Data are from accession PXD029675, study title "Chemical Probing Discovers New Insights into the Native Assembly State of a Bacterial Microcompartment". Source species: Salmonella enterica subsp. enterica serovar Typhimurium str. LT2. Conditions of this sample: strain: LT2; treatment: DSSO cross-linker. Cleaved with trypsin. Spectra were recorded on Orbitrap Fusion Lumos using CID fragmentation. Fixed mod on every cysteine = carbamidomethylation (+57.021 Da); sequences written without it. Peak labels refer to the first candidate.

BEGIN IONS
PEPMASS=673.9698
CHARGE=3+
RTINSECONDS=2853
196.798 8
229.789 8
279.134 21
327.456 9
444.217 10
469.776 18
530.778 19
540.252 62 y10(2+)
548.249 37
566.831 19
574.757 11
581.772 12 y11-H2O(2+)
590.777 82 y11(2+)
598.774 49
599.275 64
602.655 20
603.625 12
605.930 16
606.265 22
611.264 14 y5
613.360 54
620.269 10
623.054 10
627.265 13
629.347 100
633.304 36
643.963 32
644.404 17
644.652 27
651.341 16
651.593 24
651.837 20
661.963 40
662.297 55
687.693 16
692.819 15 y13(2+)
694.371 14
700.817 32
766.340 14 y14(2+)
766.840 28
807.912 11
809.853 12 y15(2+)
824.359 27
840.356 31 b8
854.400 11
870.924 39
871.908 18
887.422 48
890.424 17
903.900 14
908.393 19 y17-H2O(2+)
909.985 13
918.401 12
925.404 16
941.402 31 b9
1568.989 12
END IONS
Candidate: SVNTSM[Oxidation]GFTPQSGVM[Oxidation]MGTR
How sure: 0.45
Close rivals: SVNTSM[Oxidation]GFTPQSGVMM[Oxidation]GTR (confidence 0.30); SVNTSMGFTPQSGVM[Oxidation]M[Oxidation]GTR (confidence 0.15)
The peaks do not settle the modification site.